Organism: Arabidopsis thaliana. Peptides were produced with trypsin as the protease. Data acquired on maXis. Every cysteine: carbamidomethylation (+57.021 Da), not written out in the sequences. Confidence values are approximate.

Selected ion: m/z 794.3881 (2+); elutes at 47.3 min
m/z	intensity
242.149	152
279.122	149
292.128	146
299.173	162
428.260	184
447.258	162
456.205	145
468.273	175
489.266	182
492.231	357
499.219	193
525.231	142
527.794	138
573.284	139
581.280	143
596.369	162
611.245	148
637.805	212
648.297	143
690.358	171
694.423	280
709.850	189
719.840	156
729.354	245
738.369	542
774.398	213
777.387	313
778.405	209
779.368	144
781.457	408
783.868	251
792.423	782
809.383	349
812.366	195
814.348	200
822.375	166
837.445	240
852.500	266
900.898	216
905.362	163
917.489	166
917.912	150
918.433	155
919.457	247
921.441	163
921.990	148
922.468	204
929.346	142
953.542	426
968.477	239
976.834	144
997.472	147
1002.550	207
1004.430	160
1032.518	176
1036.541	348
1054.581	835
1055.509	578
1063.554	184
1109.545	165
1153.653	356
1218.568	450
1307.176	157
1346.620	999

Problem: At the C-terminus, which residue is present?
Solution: Lysine, i.e. K.

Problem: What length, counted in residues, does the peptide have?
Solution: Number of residues: 14.

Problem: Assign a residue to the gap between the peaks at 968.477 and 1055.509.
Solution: Subtraction gives 87.032, which matches the residue mass of serine (S) (87.032).

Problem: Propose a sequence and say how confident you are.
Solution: LQGAYSMVFVTEDK - near certain, 99%

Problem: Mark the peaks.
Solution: {"b(2)": 242.149, "GAY internal": 292.128, "b(3)": 299.173, "VFVT internal": 447.258, "y(4)": 492.231, "y(5)-H2O": 573.284, "y(6)": 738.369, "y(7)": 837.445, "y(8)": 968.477, "b(9)": 997.472, "y(9)": 1055.509, "y(10)": 1218.568, "y(12)": 1346.620}

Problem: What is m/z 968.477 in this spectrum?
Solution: m/z 968.477 is assigned as y(8), that is, the last 8 residues (MVFVTEDK), charge 1+.

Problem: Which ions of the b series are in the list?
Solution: b2, b3 and b9.